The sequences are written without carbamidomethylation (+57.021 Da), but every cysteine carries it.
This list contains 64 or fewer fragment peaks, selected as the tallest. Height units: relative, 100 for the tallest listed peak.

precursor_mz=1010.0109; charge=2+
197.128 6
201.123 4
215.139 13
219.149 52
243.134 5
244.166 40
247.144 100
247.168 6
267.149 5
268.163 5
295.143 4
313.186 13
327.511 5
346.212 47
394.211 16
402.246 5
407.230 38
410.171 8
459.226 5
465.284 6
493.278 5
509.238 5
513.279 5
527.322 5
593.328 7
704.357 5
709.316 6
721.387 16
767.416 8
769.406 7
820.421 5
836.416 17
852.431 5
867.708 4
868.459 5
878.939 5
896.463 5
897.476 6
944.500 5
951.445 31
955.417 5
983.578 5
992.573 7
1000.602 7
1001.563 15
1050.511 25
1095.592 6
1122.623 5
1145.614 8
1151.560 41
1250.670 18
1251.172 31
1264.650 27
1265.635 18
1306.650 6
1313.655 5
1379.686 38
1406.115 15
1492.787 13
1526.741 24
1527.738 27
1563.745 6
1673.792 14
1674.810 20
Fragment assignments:
244.166	y2
407.230	y3
593.328	y5
721.387	y6
836.416	y7
951.445	y8
1050.511	y9
1151.560	y10
1264.650	y11
1526.741	y13
1673.792	y14
247.144	b2
346.212	b3
493.278	b4
868.459	b7
704.357	y6-NH3
219.149	a2
465.284	a4
197.128	int. LT-H2O
201.123	int. TV
215.139	int. LT
267.149	int. FF-CO
295.143	int. FF
394.211	int. FVF
410.171	int. FFD
509.238	int. VFFD
1527.738	y13 M+1
Suggested sequence: VFVFFDLTVDDQSVYPK (0.99)
PTMs: none | Chemical formula: C97H139N19O28 | Monoisotopic mass: 2018.0037 Da | Backbone bonds with an ion: 12 of 16 | Order taken from the database: V1-F2, F5-D6, S13-V14, P16-K17

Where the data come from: The specimen is from Homo sapiens. Enzyme used for proteolysis: trypsin. Which fragmentation method? HCD.